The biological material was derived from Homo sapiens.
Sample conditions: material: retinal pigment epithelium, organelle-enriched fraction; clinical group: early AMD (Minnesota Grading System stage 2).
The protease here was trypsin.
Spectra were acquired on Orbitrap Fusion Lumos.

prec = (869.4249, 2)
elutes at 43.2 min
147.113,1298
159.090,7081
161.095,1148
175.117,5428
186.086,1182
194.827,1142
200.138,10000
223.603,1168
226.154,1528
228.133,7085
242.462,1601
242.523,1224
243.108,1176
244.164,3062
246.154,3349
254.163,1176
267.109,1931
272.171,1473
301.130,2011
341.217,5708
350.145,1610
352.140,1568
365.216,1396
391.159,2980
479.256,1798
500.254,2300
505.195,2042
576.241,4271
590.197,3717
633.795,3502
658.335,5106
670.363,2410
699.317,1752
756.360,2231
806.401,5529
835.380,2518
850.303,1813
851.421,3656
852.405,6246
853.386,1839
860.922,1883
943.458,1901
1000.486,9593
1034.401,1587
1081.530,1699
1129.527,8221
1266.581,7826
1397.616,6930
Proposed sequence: NIIMHEGSWGISHTR
Confidence: 99%
PTMs: none; Calculated mass: 1736.8417 Da; Mass error: -3.7 ppm; Backbone bonds with an ion: 9 of 14; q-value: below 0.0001; Observed mass: 1736.835 Da
Assignments:
147.113,1298 n/a
159.090,7081 imm(W)
161.095,1148 n/a
175.117,5428 y1
186.086,1182 n/a
194.827,1142 n/a
200.138,10000 a2
223.603,1168 n/a
226.154,1528 n/a
228.133,7085 b2
242.462,1601 n/a
242.523,1224 n/a
243.108,1176 n/a
244.164,3062 n/a
246.154,3349 n/a
254.163,1176 n/a
267.109,1931 int HE
272.171,1473 n/a
301.130,2011 n/a
341.217,5708 b3
350.145,1610 n/a
352.140,1568 n/a
365.216,1396 n/a
391.159,2980 n/a
479.256,1798 n/a
500.254,2300 y4
505.195,2042 n/a
576.241,4271 n/a
590.197,3717 n/a
633.795,3502 y11²⁺
658.335,5106 n/a
670.363,2410 y6
699.317,1752 y12²⁺
756.360,2231 n/a
806.401,5529 n/a
835.380,2518 n/a
850.303,1813 n/a
851.421,3656 n/a
852.405,6246 n/a
853.386,1839 n/a
860.922,1883 n/a
943.458,1901 y8
1000.486,9593 y9
1034.401,1587 n/a
1081.530,1699 n/a
1129.527,8221 y10
1266.581,7826 y11
1397.616,6930 y12